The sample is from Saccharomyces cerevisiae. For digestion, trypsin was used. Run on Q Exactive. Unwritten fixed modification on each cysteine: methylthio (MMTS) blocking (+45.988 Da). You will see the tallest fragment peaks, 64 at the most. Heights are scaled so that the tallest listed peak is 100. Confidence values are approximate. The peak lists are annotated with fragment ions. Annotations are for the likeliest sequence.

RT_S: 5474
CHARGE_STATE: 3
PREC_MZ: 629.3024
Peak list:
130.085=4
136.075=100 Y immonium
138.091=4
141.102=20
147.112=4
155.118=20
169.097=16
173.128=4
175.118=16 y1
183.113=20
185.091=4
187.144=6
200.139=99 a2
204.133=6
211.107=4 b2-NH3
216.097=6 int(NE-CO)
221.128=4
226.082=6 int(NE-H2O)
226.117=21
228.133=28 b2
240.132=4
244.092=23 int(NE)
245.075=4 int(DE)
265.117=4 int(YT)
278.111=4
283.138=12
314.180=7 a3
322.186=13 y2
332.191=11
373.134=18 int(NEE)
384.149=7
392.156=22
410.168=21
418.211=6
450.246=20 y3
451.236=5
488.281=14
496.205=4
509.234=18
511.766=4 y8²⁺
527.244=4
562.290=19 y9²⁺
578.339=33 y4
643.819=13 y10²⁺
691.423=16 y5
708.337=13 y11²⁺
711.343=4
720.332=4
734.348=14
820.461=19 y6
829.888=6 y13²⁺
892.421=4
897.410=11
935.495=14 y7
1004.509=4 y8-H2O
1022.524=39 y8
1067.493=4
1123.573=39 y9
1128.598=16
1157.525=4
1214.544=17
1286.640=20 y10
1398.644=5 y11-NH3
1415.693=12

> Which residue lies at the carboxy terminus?
Arginine (R)

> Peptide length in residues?
Length: 15 residues.

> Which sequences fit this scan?
* NLNEEYTSDEIKQFR (almost certain)

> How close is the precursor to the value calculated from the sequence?
Using the theoretical m/z of 629.3024, one obtains an error of 0.0 ppm.

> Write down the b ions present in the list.
b2.